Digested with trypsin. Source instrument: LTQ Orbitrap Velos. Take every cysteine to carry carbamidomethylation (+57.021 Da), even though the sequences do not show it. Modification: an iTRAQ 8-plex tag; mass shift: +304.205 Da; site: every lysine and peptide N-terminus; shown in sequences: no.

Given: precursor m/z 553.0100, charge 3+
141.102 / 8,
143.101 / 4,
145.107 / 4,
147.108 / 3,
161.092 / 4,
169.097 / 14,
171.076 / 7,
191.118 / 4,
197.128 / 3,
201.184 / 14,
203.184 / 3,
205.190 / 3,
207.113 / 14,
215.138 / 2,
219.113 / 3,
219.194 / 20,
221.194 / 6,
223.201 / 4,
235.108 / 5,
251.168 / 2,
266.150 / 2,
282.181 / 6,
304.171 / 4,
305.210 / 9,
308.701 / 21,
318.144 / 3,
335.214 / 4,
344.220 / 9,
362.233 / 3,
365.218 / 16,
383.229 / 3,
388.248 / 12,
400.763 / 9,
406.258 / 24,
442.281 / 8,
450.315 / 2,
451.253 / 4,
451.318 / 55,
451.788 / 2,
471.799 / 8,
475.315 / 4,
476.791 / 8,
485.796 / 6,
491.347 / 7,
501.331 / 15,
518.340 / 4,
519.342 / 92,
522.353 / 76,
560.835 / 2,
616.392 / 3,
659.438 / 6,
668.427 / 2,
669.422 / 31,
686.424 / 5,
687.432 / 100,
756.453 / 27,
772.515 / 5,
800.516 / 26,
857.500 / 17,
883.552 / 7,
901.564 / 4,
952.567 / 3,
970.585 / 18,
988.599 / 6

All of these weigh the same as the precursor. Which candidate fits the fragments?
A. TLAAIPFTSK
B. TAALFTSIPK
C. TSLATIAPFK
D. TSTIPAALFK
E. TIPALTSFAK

Option E. Match counts for b and y ions: 3 for A, 2 for B, 2 for C, 2 for D and 15 for E.

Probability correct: 0.99
Annotation: 141.102 -> internal PA-CO, 169.097 -> internal PA, 191.118 -> internal FA-CO, 197.128 -> internal LT-H2O, 207.113 -> internal SF-CO, 215.138 -> internal LT, 219.113 -> internal FA, 235.108 -> internal SF, 282.181 -> internal IPA, 305.210 -> whole tag, 335.214 -> y3++, 383.229 -> internal PALT, 406.258 -> b1, 451.318 -> y1, 476.791 -> y6-H2O++, 485.796 -> y6++, 491.347 -> a2, 501.331 -> b2-H2O, 519.342 -> b2, 522.353 -> y2, 560.835 -> y8-H2O++, 616.392 -> b3, 659.438 -> a4, 669.422 -> y3, 687.432 -> b4, 756.453 -> y4, 800.516 -> b5, 857.500 -> y5, 883.552 -> b6-H2O, 901.564 -> b6, 952.567 -> y6-H2O, 970.585 -> y6, 988.599 -> b7